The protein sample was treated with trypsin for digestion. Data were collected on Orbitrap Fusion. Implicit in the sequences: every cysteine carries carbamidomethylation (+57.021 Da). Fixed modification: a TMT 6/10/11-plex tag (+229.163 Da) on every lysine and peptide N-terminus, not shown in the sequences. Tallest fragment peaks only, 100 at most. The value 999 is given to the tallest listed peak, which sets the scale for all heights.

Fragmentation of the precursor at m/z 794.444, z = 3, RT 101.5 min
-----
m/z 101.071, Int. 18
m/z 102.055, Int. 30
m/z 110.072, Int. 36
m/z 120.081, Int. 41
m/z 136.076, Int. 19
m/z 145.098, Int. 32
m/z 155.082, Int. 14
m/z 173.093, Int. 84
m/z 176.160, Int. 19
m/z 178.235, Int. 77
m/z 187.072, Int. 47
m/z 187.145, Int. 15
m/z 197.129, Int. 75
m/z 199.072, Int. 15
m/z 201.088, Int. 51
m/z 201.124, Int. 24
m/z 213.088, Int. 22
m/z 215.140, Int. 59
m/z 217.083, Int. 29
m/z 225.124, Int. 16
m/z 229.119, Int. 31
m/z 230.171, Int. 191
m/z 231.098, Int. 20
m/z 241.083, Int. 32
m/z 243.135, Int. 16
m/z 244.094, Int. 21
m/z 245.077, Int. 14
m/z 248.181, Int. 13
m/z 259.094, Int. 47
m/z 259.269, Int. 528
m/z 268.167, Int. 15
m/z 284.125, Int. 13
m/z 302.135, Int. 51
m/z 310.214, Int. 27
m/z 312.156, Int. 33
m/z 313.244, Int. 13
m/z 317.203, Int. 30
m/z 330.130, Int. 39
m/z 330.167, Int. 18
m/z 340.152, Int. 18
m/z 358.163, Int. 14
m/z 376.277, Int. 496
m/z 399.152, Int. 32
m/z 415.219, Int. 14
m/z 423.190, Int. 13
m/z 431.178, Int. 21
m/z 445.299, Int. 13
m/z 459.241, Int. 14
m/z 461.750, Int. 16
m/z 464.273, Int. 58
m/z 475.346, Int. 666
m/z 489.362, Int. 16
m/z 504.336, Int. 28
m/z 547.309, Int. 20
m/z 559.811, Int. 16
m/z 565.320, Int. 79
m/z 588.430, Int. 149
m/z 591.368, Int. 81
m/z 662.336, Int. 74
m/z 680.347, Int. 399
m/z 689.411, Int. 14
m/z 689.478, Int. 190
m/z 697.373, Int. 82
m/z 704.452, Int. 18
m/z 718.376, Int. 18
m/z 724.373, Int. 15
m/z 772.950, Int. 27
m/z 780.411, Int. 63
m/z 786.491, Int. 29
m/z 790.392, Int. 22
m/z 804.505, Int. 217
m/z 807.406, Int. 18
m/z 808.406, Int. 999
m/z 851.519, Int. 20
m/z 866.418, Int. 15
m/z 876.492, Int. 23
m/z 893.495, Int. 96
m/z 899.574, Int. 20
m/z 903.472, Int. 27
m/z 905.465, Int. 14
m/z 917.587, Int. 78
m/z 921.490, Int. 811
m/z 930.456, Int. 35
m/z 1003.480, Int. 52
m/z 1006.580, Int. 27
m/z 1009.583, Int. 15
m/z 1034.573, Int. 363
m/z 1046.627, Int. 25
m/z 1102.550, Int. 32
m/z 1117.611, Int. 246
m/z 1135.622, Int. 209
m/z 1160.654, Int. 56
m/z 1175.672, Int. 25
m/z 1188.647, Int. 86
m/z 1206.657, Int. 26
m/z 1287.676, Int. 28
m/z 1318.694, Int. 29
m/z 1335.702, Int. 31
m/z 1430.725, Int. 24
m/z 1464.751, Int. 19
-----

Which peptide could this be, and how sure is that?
{"SFTDQLLTAEEIDTLVK": "99%"}

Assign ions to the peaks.
376.277,y1
475.346,y2
588.430,y3
689.478,y4
804.505,y5
917.587,y6
1046.627,y7
1175.672,y8
317.203,b1
464.273,b2
565.320,b3
680.347,b4
808.406,b5
921.490,b6
1034.573,b7
1135.622,b8
1206.657,b9
1335.702,b10
1464.751,b11
786.491,y5-H2O
899.574,y6-H2O
547.309,b3-H2O
662.336,b4-H2O
790.392,b5-H2O
903.472,b6-H2O
1117.611,b8-H2O
1188.647,b9-H2O
780.411,a5
893.495,a6
1006.580,a7
145.098,internal-TA-CO
155.082,internal-TA-H2O
173.093,internal-TA
187.145,internal-LT-CO
197.129,internal-LT-H2O
199.072,internal-TD-H2O
201.088,internal-AE
201.124,internal-ID-CO
215.140,internal-LT
217.083,internal-TD
225.124,internal-EI-H2O
229.119,internal-ID
231.098,internal-EE-CO
241.083,internal-EE-H2O
243.135,internal-EI
244.094,internal-DQ
259.094,internal-EE
284.125,internal-TAE-H2O
302.135,internal-TAE
312.156,internal-IDT-H2O
330.130,internal-AEE
330.167,internal-IDT
340.152,internal-EID-H2O
358.163,internal-EID
415.219,internal-LTAE
431.178,internal-TAEE
101.071,imm(Q)
102.055,imm(E)
120.081,imm(F)
230.171,whole tag

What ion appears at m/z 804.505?
The identity of the m/z 804.505 peak is y5: the last 5 residues (DTLVK), charge 1+.